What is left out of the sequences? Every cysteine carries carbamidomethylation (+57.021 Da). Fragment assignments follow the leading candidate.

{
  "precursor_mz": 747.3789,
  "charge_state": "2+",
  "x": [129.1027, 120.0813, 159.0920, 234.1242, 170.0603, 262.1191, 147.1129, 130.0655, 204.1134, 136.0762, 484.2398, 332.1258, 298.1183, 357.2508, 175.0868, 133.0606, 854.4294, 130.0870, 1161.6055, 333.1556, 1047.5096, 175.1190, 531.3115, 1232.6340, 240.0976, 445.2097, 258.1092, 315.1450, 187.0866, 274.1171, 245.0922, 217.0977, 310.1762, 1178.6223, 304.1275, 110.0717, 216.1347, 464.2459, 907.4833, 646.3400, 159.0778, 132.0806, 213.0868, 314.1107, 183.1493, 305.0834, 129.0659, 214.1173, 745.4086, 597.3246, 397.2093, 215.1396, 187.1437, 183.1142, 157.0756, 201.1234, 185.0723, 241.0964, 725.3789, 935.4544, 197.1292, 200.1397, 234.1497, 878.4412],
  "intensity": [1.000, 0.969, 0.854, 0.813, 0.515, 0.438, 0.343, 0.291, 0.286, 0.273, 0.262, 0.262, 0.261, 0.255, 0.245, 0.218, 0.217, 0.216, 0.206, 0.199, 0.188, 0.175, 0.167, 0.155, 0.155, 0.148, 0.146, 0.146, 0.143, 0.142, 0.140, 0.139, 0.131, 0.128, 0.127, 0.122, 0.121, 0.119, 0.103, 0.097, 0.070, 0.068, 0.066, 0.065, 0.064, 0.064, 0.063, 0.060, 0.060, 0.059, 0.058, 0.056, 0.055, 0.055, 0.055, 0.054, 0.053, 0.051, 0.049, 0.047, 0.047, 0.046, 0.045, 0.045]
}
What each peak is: 147.1129 y1 | 357.2508 y3 | 531.3115 y5 | 646.3400 y6 | 745.4086 y7 | 1161.6055 y11 | 1232.6340 y12 | 262.1191 b2 | 333.1556 b3 | 129.1027 y1-H2O | 130.0870 y1-NH3 | 245.0922 b2-NH3 | 315.1450 b3-H2O | 234.1242 a2 | 120.0813 Imm-F
Likeliest peptide: NFASESLVDSSPLK
Confidence: 99%
Alternative assignments: none
Error: +1.5 ppm; Bond coverage: 7 of 13; Protein's organism: Sordaria macrospora; Precursor neutral mass: 1492.743 Da; Cleavage: one end was not made by the enzyme; Order taken from the database: N1-F2, S4-L7, P12-L13

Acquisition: Source organism: Sordaria macrospora. Sample conditions: material: mycelium, biotin affinity-enriched proteins; medium: Biomalt maize medium. Digestion of the proteins employed trypsin. The experiment used Q Exactive HF as its mass spectrometer. Charge deconvolution was applied to those fragments whose charge was readable.